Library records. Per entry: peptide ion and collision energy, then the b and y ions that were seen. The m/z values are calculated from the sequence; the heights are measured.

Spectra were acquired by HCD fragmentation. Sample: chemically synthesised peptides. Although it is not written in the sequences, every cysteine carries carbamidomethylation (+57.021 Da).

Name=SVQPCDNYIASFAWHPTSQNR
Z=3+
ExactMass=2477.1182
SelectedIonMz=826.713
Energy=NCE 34
peak_mz	abundance	assignment
175.119	10	y1+
187.108	20	b2+
289.162	2	y2+
315.166	11	b3+
351.680	2	y6++
417.220	3	y3+
420.210	6	y7++
504.252	5	y4+
513.249	3	y8++
548.768	2	y9++
605.300	6	y5+
622.302	2	y10++
665.818	4	y11++
701.337	12	y12++
702.353	100	y6+
757.879	5	y13++
839.410	38	y14++
839.412	38	y7+
896.432	3	y15++
953.945	3	y16++
1025.491	18	y8+
1033.960	3	y17++
1082.487	14	y18++
1096.528	19	y9+
1243.597	8	y10+
1330.629	14	y11+
1401.666	22	y12+
1514.750	7	y13+

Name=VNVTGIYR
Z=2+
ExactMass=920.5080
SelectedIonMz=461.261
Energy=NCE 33
peak_mz	abundance	assignment
175.119	19	y1+
214.119	75	b2+
305.171	1	y5++
313.187	5	b3+
338.182	7	y2+
354.706	1	y6++
414.235	1	b4+
451.266	5	y3+
508.288	63	y4+
609.336	100	y5+
708.404	81	y6+
822.447	42	y7+

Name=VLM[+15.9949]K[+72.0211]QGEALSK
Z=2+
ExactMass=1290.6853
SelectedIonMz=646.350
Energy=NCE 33
peak_mz	abundance	assignment
147.113	39	y1+
213.160	46	b2+
234.145	73	y2+
347.229	18	y3+
360.195	24	b3+
418.266	25	y4+
466.756	8	y8++
540.274	37	y9++
547.309	5	y5+
560.311	6	b4+
596.816	25	y10++
604.330	88	y6+
732.389	52	y7+
932.505	100	y8+
945.471	6	b8+
1079.540	55	y9+
1192.624	5	y10+

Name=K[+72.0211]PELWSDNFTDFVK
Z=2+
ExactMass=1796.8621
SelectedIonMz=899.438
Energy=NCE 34
peak_mz	abundance	assignment
147.113	37	y1+
246.181	12	y2+
298.176	50	b2+
393.250	19	y3+
427.219	100	b3+
508.277	15	y4+
540.303	28	b4+
595.280	4	b9++
609.324	19	y5+
645.804	2	b10++
726.382	12	b5+
756.393	9	y6+
799.380	8	y13++
813.414	4	b6+
870.436	22	y7+
928.441	6	b7+
985.463	18	y8+
1042.484	10	b8+
1072.495	67	y9+
1189.552	2	b9+
1258.574	69	y10+
1371.658	26	y11+
1405.627	13	b11+
1500.701	17	y12+
1597.753	16	y13+

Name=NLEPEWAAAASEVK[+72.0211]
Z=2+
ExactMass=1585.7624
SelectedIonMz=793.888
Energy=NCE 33
peak_mz	abundance	assignment
228.134	63	b2+
357.177	51	b3+
534.277	14	y4+
605.314	16	y5+
615.804	11	y11++
676.351	20	y6+
747.388	30	y7+
818.425	30	y8+
1004.505	31	y9+
1133.547	10	y10+
1230.600	100	y11+
1359.643	13	y12+

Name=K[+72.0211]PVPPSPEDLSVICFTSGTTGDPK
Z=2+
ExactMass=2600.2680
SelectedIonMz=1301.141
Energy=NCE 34
peak_mz	abundance	assignment
147.113	15	y1+
244.166	100	y2+
298.176	13	b2+
359.193	3	y3+
397.245	72	b3+
494.297	4	b4+
517.262	6	y5+
678.382	6	b6+
762.363	5	y8+
1019.504	5	b9+

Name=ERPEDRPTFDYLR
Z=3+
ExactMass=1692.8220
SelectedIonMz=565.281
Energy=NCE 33
peak_mz	abundance	assignment
175.119	49	y1+
286.151	25	b2+
288.203	4	y2+
392.191	33	b6++
451.266	55	y3+
456.235	8	y7++
491.241	7	b8++
512.246	18	b4+
534.285	30	y8++
564.775	2	b9++
566.293	76	y4+
591.799	36	y9++
622.289	89	b10++
627.273	25	b5+
656.320	9	y10++
703.820	26	b11++
704.846	100	y11++
713.362	19	y5+
760.362	15	b12++
814.409	11	y6+
911.462	43	y7+

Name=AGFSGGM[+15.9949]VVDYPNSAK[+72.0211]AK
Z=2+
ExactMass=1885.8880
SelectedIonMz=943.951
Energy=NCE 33
peak_mz	abundance	assignment
147.113	14	y1+
218.150	11	y2+
276.134	4	b3+
363.166	10	b4+
418.266	29	y3+
420.188	9	b5+
477.209	7	b6+
489.303	13	y4+
576.335	15	y5+
624.245	7	b7+
723.313	13	b8+
787.431	100	y7+
822.381	10	b9+
950.494	62	y8+
1065.521	70	y9+
1164.589	54	y10+
1263.658	21	y11+

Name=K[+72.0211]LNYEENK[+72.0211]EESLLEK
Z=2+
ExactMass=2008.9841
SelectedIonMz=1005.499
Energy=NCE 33
peak_mz	abundance	assignment
147.113	39	y1+
276.155	40	y2+
314.207	75	b2+
389.239	47	y3+
428.250	100	b3+
502.324	18	y4+
589.356	43	y5+
718.398	36	y6+
847.441	21	y7+
1047.557	22	y8+
1161.600	38	y9+
1290.642	49	y10+
1419.685	30	y11+
1582.748	22	y12+
1696.791	38	y13+

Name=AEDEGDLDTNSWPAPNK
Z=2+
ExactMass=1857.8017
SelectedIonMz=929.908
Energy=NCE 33
peak_mz	abundance	assignment
147.113	10	y1+
201.087	22	b2+
261.156	9	y2+
316.114	22	b3+
358.208	100	y3+
429.246	15	y4+
445.157	5	b4+
526.298	95	y5+
617.205	6	b6+
712.378	11	y6+
799.410	6	y7+
913.453	5	y8+
1014.500	21	y9+
1129.527	26	y10+
1242.611	16	y11+
1357.638	7	y12+
1414.660	21	y13+

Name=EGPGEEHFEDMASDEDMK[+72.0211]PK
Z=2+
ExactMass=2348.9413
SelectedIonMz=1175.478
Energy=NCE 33
peak_mz	abundance	assignment
147.113	100	y1+
187.071	56	b2+
284.124	33	b3+
341.146	29	b4+